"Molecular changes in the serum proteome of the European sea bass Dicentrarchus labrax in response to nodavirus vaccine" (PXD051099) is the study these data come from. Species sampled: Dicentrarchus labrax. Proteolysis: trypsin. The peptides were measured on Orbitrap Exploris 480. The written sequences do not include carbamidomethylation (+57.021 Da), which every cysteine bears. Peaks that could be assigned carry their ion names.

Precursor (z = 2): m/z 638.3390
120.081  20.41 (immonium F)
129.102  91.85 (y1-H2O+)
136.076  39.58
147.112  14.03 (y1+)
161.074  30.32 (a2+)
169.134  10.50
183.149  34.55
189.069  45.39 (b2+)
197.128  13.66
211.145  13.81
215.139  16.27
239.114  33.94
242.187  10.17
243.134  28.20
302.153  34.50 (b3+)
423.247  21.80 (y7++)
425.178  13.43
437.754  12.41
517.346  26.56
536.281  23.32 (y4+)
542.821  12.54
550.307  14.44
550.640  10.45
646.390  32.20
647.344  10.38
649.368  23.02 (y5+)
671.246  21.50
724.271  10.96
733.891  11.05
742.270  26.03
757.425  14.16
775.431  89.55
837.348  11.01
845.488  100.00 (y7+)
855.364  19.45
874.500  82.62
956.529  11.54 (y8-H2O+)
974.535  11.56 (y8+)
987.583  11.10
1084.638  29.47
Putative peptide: GMLEPVINFQK (99%)
Modifications: none | Formula: C58H94N14O16S | Theoretical neutral mass: 1274.6693 Da | Share of listed intensity explained: 39% | Cleavages seen: 6 of 10 | Residues whose order the peaks leave open: G1-M2, P5-V6, N8-Q10